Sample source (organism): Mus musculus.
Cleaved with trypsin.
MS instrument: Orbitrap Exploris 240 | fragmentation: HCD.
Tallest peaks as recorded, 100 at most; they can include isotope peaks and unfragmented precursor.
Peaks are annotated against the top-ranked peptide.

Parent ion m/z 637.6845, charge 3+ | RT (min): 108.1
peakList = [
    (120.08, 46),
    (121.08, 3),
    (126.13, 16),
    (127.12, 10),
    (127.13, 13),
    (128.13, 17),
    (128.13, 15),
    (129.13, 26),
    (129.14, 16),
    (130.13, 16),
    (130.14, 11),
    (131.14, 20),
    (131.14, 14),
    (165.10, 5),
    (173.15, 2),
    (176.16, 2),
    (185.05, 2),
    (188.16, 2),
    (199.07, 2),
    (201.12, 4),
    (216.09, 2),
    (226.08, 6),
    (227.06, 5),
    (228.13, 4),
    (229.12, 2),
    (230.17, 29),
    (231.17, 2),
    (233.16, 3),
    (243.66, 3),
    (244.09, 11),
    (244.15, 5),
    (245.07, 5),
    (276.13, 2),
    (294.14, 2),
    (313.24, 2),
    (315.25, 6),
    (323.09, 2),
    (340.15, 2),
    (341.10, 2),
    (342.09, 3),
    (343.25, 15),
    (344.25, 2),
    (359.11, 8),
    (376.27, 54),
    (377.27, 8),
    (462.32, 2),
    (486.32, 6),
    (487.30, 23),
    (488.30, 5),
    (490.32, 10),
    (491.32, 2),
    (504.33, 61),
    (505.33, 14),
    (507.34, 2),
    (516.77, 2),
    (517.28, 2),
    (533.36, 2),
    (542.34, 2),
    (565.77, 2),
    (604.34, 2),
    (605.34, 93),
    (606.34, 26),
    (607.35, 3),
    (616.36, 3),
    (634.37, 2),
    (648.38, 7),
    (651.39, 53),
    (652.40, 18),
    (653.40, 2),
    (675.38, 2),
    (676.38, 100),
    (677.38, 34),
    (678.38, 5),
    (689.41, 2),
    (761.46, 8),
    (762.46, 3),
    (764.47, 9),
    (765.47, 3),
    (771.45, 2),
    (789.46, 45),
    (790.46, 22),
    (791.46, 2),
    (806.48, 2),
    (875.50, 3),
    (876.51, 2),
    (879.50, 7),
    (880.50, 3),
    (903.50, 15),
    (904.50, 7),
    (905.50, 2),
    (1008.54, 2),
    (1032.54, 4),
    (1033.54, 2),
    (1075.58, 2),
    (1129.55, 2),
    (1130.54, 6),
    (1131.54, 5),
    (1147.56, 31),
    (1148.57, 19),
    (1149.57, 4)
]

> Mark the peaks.
376.27 is y1 +K[+229.1629]; 504.33 is y2 +Q; 651.39 is y3 +F; 764.47 is y4 +L; 879.50 is y5 +D; 1008.54 is y6 +E; 343.25 is b1 +[+229.1629]-L; 490.32 is b2 +F; 605.34 is b3 +D; 676.38 is b4 +A; 789.46 is b5 +L; 903.50 is b6 +N; 1032.54 is b7 +E; 1147.56 is b8 +D; 486.32 is y2-H2O; 487.30 is y2-NH3; 244.15 is y2-NH3 2+; 634.37 is y3-NH3; 771.45 is b5-H2O; 1129.55 is b8-H2O; 1130.54 is b8-NH3; 315.25 is a1; 462.32 is a2; 648.38 is a4; 761.46 is a5; 875.50 is a6; 201.12 is DL-CO internal; 216.09 is NE-CO internal; 226.08 is NE-H2O internal; 227.06 is ED-H2O internal; 228.13 is LN internal; 229.12 is DL internal; 244.09 is NE internal; 245.07 is ED internal; 276.13 is FQ internal; 341.10 is NED-H2O internal; 359.11 is NED internal; 120.08 is imm F; 230.17 is intact tag; 126.13 is reporter; 127.12 is reporter; 127.13 is reporter; 128.13 is reporter; 128.13 is reporter; 129.13 is reporter; 129.14 is reporter; 130.13 is reporter; 130.14 is reporter; 131.14 is reporter; 131.14 is reporter; 121.08 is imm F M+1; 231.17 is intact tag M+1; 344.25 is b1 M+1; 377.27 is y1 M+1; 488.30 is y2-NH3 M+1; 491.32 is b2 M+1; 505.33 is y2 M+1; 606.34 is b3 M+1; 607.35 is b3 M+2; 652.40 is y3 M+1; 653.40 is y3 M+2; 677.38 is b4 M+1; 678.38 is b4 M+2; 762.46 is a5 M+1; 765.47 is y4 M+1; 790.46 is b5 M+1; 791.46 is b5 M+2; 876.51 is a6 M+1; 880.50 is y5 M+1; 904.50 is b6 M+1; 905.50 is b6 M+2; 1033.54 is b7 M+1; 1131.54 is b8-NH3 M+1; 1148.57 is b8 M+1; 1149.57 is b8 M+2

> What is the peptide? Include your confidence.
[+229.1629]-LFDALNEDLFQK[+229.1629] 99%

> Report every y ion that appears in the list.
y1, y2, y3, y4, y5 and y6.

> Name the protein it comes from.
Heat shock 70 kDa protein 13 (Hspa13, Q8BM72), residues 369 to 380.

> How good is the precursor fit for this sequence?
The m/z should be 637.6924 in theory, so the error is -12.5 ppm.